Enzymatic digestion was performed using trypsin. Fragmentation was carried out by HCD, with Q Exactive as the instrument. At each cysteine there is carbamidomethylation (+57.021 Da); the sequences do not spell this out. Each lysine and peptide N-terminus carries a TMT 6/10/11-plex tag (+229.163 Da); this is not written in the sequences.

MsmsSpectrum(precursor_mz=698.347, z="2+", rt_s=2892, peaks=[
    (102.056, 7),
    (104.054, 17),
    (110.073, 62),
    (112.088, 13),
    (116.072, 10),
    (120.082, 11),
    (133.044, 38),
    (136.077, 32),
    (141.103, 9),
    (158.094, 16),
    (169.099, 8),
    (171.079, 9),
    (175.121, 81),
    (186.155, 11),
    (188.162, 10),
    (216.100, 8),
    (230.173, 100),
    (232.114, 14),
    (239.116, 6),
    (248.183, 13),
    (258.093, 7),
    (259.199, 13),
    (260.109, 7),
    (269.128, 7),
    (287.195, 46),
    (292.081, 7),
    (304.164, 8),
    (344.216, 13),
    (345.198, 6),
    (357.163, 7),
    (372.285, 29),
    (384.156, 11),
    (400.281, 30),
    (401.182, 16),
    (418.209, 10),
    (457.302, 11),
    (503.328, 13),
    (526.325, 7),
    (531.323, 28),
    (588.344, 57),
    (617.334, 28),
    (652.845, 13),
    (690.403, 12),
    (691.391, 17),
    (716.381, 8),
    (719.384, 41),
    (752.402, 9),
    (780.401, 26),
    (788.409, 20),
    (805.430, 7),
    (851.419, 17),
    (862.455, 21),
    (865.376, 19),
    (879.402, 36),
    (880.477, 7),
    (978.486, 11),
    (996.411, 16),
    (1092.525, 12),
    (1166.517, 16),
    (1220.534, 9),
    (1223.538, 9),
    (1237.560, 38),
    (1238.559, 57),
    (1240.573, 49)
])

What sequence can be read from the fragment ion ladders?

The neutral mass is 1394.679 Da for the 2+ precursor at m/z 698.347.

The y ladder begins at 19.018 (water plus a proton) and is read from the C-terminus:
y1 175.121: +156.103 = R
y2 304.164: +129.043 = E
y3 418.209: +114.045 = N
y? 865.376: +447.167 = a stretch that the mass alone does not identify
y? 996.411: +131.035 = M
MH+ minus the last y ion: 399.28 = a gap, perhaps A + V, or G + L/I, after taking off the terminal +229.16

From a start of one proton (1.007), the b ions read from the N-terminal end:
b1 287.195: +286.188 = G with the terminal +229.16
b2 400.281: +113.086 = L/I
b3 531.323: +131.042 = M
b4 588.344: +57.021 = G
b5 719.384: +131.040 = M
b7 978.486: +259.102 = a gap, perhaps C(+57.02) + V, or M + Q
b8 1092.525: +114.039 = N
Gap between the last b ion and the whole peptide (MH+, less water): 285.15 = a gap, perhaps E + R, or V + W

From these steps alone: GLMGM[259.102]NER. L = Leu or Ile.

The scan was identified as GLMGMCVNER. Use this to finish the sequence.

259.102 Da is C[Carbamidomethyl]V, whose residues add up to 259.099.
Calculated mass 1394.667 Da; observed 1394.679 Da.

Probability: 0.99
Annotated peaks:
m/z 230.173: tag ion
m/z 175.121: y1
m/z 588.344: b4
m/z 287.195: b1
m/z 719.384: b5
m/z 133.044: imm(C(cam))
m/z 400.281: b2
m/z 372.285: a2
m/z 531.323: b3
m/z 865.376: y7
m/z 691.391: a5
m/z 104.054: imm(M)
m/z 401.182: y3-NH3
m/z 996.411: y8
m/z 158.094: y1-NH3
m/z 259.199: a1
m/z 503.328: a3
m/z 112.088: imm(R-NH3)
m/z 1092.525: b8
m/z 978.486: b7
m/z 418.209: y3
m/z 304.164: y2
m/z 102.056: imm(E)